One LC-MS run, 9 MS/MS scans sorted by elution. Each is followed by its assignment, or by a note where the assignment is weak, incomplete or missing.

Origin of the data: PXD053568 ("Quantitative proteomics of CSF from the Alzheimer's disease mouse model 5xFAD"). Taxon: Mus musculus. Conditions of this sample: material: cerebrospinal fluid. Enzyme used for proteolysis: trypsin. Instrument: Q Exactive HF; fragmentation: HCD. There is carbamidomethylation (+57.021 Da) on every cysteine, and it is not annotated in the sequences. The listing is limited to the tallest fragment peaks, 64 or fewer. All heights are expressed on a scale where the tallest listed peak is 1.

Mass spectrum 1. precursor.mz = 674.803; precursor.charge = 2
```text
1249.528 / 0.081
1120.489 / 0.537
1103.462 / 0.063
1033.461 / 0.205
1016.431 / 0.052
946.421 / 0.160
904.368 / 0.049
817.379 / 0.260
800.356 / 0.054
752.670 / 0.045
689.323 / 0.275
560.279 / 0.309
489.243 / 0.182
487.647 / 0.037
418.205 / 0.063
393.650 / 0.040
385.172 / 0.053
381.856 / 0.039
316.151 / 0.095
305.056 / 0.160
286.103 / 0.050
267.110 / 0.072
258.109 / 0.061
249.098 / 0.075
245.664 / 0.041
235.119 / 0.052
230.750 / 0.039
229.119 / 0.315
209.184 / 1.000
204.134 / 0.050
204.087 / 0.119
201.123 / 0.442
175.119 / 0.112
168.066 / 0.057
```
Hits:
1. VESSEQEAANER (leaning)
Fragment annotation:
ion	m/z
y1	175.119
a2	201.123
b2	229.119
internal EQ	258.109
b3	316.151
b4-H2O	385.172
y3	418.205
y4	489.243
y5	560.279
y6	689.323
y7-NH3	800.356
y7	817.379
y8	946.421
y9-NH3	1016.431
y9	1033.461
y10-NH3	1103.462
y10	1120.489
y11	1249.528

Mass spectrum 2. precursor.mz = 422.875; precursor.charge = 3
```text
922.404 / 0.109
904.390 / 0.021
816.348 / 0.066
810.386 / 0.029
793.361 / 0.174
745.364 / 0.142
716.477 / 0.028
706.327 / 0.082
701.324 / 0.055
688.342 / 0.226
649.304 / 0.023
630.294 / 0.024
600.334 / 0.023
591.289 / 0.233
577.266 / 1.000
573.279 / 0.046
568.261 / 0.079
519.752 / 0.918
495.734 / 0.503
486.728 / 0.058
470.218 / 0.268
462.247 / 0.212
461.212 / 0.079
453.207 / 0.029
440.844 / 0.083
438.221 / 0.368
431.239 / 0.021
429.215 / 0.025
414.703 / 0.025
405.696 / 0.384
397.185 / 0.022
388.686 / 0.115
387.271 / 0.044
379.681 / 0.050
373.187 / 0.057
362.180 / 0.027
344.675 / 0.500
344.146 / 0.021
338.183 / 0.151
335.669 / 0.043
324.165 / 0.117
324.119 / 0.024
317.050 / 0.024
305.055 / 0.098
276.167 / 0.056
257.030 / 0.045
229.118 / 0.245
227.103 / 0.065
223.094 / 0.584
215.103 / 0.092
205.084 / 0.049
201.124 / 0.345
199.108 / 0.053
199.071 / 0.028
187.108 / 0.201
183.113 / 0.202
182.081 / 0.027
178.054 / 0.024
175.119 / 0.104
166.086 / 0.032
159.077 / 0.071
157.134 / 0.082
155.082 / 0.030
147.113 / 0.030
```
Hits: unassigned

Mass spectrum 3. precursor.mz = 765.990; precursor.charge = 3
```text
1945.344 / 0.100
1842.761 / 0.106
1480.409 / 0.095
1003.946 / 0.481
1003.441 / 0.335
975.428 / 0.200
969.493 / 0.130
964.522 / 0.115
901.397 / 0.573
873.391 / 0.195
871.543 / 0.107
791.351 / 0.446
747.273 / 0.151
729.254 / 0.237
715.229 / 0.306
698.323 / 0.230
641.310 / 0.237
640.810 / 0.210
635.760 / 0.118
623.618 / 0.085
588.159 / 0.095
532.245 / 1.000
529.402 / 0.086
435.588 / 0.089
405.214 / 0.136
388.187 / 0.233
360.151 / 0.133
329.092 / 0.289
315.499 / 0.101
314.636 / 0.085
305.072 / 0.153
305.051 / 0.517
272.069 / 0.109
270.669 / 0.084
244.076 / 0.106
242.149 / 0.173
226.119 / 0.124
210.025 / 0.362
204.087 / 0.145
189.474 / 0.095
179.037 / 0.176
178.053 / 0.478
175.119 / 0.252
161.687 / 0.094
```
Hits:
1. ECGFGYGEDAQCVPCRPHR with an M+1 precursor (fairly confident)
Calculated mass: 2293.9415 Da
Backbone bonds with an ion: 6 of 18
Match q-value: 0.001
From protein: Tumor necrosis factor receptor superfamily member 19 (Tnfrsf19, Q9JLL3)
Fragment annotation:
ion	m/z
y1	175.119
b2-H2O	272.069
b3-H2O	329.092
y10^2	640.810
y10^2 isotope	641.310
y11^2	698.323
y13^2	791.351
y15^2	901.397
y17^2	1003.441
y17^2 isotope	1003.946

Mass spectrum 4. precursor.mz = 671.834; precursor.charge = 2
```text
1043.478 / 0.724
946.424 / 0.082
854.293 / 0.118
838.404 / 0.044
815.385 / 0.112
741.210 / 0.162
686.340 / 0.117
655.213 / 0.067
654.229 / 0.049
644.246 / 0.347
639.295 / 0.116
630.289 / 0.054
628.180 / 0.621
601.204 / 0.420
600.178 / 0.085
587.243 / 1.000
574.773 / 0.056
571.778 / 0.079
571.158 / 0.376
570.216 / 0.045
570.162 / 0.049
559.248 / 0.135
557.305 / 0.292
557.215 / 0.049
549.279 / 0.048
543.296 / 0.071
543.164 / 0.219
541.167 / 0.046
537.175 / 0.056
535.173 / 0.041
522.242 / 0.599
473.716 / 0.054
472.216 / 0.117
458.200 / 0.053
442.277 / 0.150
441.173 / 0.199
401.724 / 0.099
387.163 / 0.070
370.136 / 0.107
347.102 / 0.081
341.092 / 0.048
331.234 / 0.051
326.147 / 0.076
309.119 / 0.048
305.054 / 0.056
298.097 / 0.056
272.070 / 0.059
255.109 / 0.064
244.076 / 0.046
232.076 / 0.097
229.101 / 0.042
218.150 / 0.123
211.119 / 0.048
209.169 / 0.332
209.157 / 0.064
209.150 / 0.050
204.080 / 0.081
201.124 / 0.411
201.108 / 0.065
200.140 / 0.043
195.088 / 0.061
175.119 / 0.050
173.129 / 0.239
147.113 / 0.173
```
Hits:
1. SLVPMEHCITR (confident)
Calculated mass: 1341.6533 Da
Backbone bonds with an ion: 7 of 10
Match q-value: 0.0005
From protein: SPARC-like protein 1 (Sparcl1, P70663)
Specificity: one end was not made by the enzyme
Fragment annotation:
ion	m/z
a2	173.129
y1	175.119
b2	201.124
y7^2	473.716
y8^2	522.242
y4	549.279
y9^2	571.778
y5	686.340
y6	815.385
y7	946.424
y8	1043.478

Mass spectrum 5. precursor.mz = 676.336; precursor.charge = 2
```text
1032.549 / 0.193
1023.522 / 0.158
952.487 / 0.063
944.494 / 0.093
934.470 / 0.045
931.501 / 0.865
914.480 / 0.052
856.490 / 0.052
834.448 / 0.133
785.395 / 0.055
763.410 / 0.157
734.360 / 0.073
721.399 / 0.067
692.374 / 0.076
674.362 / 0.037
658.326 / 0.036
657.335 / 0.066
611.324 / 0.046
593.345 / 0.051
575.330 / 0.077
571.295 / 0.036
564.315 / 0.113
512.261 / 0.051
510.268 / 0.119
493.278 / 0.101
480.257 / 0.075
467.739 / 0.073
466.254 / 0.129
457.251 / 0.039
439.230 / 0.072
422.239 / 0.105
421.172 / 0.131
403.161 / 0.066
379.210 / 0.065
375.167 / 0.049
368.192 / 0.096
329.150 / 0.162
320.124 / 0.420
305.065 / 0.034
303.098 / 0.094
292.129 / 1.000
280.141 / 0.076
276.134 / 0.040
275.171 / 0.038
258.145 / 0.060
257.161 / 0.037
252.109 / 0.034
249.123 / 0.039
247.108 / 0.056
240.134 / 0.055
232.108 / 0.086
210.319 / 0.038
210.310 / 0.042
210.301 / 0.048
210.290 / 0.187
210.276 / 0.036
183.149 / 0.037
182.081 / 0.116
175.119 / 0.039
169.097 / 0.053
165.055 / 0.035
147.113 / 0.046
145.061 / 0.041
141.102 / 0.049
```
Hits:
1. AAHVTIQSSGAFY (confident)
Calculated mass: 1350.6568 Da
Backbone bonds with an ion: 8 of 12
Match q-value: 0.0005
From protein: Alpha-2-macroglobulin-P (A2m, Q6GQT1)
Specificity: one end was not made by the enzyme
Fragment annotation:
ion	m/z
y1	182.081
b3	280.141
y2	329.150
b4	379.210
b9-H2O^2	439.230
b10-H2O^2	467.739
b5	480.257
b11^2	512.261
b6-H2O	575.330
b6	593.345
b7	721.399
b10-H2O	934.470
b10	952.487
b11	1023.522

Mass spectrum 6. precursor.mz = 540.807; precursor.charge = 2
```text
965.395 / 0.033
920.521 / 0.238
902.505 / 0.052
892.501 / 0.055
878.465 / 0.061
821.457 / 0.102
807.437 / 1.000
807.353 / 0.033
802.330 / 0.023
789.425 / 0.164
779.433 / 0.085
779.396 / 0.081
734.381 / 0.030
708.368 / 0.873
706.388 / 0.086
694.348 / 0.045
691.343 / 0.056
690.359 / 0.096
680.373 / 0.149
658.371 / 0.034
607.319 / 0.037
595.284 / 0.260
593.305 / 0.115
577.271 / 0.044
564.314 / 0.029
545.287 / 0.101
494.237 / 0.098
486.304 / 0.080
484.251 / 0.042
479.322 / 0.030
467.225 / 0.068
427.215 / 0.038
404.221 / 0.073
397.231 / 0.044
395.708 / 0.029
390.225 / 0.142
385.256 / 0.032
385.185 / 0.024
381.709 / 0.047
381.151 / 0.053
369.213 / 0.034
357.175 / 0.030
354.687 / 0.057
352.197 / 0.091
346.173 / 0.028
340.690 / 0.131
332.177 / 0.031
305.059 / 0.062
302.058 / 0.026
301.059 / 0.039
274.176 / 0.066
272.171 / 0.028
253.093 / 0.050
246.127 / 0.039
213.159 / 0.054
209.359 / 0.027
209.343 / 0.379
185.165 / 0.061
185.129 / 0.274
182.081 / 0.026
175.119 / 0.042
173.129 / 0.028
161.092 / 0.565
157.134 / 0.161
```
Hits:
1. TLHDQLVLAA (confident)
Calculated mass: 1079.5975 Da
Backbone bonds with an ion: 6 of 9
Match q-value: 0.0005
From protein: Angiotensinogen (Agt, P11859)
Specificity: one end was not made by the enzyme
Fragment annotation:
ion	m/z
internal LA-CO	157.134
y2	161.092
internal LA	185.129
internal LV-CO	185.165
internal LV	213.159
internal HD	253.093
y3	274.176
b6-NH3^2	346.173
b3	352.197
b6^2	354.687
internal DQL	357.175
internal HDQ	381.151
b7-NH3^2	395.708
b7^2	404.221
b4	467.225
internal LHDQ	494.237
b5-H2O	577.271
b5	595.284
a6	680.373
b6-H2O	690.359
b6-NH3	691.343
b6	708.368
b7-H2O	789.425
b7	807.437
b8-H2O	902.505
b8	920.521

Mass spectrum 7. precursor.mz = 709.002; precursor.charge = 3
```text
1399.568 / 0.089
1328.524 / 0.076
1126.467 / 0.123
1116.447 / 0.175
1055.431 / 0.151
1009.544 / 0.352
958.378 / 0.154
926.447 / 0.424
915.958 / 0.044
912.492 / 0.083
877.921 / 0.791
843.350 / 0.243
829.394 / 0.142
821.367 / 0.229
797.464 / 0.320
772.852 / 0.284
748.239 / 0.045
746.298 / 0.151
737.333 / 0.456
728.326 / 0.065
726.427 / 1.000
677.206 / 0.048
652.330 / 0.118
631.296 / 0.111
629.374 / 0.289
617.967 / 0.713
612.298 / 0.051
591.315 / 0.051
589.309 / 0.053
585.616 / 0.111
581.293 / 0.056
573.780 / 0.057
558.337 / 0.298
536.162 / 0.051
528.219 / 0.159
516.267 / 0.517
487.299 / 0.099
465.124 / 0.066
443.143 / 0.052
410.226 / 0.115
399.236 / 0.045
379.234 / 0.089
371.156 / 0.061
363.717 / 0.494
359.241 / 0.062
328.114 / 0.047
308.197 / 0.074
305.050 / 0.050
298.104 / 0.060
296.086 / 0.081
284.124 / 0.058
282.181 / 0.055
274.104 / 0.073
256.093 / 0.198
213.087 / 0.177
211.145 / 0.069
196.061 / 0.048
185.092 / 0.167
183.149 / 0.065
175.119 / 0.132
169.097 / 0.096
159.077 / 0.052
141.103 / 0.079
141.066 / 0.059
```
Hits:
1. ASDPPLAPDDDPDAPAAQLAR plus a sodium ion in place of a proton (+21.982 Da), site not determined (fairly confident)
From protein: ProSAAS (Pcsk1n, Q9QXV0)
Fragment annotation:
ion	m/z
b2-H2O	141.066
internal AP-CO	141.103
b2	159.077
internal AP	169.097
y1	175.119
internal PL-CO	183.149
internal DP-CO	185.092
internal PL	211.145
internal DP	213.087
b3-H2O	256.093
b3	274.104
internal PLA	282.181
internal APD	284.124
internal PPL	308.197
internal DPD	328.114
y3	359.241
y7^2	363.717
b4	371.156
internal PPLA	379.234
y8^2	399.236
internal PDD[Cation:Na]D	465.124
y4	487.299
y5	558.337
b6	581.293
internal PPLAPD	591.315
y18^3	617.967
y6	629.374
y12^2	631.296
b7	652.330
internal PDD[Cation:Na]DPD	677.206
y7	726.427
y14-H2O^2	728.326
y14^2	737.333
y15^2	772.852
y8	797.464
y16^2	829.394
y17^2	877.921
y9	912.492
y18^2	926.447
y10	1009.544
b11	1116.447
b13	1328.524
b14	1399.568

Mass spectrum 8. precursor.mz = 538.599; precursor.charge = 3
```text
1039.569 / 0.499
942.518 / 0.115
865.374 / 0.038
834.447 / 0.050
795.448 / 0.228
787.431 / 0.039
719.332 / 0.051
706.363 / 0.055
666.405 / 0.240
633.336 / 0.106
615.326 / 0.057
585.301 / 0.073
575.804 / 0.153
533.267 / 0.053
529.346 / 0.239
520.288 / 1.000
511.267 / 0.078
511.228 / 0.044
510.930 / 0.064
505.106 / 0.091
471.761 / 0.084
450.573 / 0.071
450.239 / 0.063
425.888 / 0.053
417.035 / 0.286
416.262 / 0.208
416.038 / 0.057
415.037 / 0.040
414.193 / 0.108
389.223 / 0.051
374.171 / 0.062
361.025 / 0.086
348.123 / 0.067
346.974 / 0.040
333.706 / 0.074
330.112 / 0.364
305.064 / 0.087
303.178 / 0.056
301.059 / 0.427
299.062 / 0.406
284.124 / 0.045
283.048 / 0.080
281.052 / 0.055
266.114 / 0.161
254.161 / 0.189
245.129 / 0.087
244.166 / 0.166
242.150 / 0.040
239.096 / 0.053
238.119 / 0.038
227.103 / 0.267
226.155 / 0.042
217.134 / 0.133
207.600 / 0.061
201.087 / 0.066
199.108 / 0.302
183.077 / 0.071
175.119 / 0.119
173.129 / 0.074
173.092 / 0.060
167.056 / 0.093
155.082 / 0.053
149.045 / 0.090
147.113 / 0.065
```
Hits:
1. EAM[Oxidation]PEPFEHLLQR with an M+1 precursor (confident)
Calculated mass: 1611.7715 Da
Backbone bonds with an ion: 10 of 12
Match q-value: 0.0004
From protein: Protachykinin-1 (Tac1, P41539)
Fragment annotation:
ion	m/z
a2	173.092
y1	175.119
b2-H2O	183.077
internal PE-CO	199.108
b2	201.087
internal PF-CO	217.134
internal PE	227.103
internal LQ	242.150
internal PF	245.129
b3-CH4SO	284.124
y2	303.178
b3-H2O	330.112
y5^2	333.706
b3	348.123
internal EPF	374.171
y6-H2O^2	389.223
y3	416.262
y7^2	471.761
internal PFEH	511.228
y8^2	520.288
y4	529.346
y9-H2O^2	575.804
y10^2	633.336
y5	666.405
y6	795.448
y7	942.518
y8	1039.569

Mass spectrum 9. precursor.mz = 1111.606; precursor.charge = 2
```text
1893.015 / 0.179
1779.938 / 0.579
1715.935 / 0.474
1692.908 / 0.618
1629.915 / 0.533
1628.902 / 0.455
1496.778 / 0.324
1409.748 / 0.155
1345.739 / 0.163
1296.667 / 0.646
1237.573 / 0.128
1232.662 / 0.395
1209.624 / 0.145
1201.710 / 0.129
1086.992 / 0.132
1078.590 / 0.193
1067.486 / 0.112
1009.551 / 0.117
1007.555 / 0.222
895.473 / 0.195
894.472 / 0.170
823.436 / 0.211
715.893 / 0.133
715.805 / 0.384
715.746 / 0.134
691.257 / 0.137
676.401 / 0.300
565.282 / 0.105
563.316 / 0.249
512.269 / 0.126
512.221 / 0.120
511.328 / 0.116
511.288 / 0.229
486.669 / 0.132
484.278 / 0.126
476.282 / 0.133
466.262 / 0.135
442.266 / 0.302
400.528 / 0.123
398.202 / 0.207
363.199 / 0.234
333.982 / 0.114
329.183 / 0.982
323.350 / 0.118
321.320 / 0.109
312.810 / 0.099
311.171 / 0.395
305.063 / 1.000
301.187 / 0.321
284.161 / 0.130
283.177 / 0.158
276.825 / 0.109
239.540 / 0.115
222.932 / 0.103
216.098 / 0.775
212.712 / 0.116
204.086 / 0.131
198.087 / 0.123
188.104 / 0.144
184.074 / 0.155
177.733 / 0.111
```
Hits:
1. NTLISPVSISMALAM[Oxidation]LSLSTR with an M+1 precursor (confident)
Calculated mass: 2220.1858 Da
Backbone bonds with an ion: 16 of 20
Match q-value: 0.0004
From protein: Corticosteroid-binding globulin (Serpina6, Q06770)
Fragment annotation:
ion	m/z
a2	188.104
b2-H2O	198.087
b2	216.098
internal SPV	284.161
a3	301.187
b3-H2O	311.171
b3	329.183
y3	363.199
b4	442.266
y4	476.282
internal PVSIS	484.278
b5-H2O	511.288
b5-NH3	512.269
y5	563.316
y6	676.401
y7	823.436
y8	894.472
y8 isotope	895.473
y9	1007.555
y10	1078.590
y11	1209.624
y12-CH4SO	1232.662
y12	1296.667
y13	1409.748
y14	1496.778
y16-CH4SO	1628.902
y16-CH4SO isotope	1629.915
y16	1692.908
y17-CH4SO	1715.935
y17	1779.938
y18	1893.015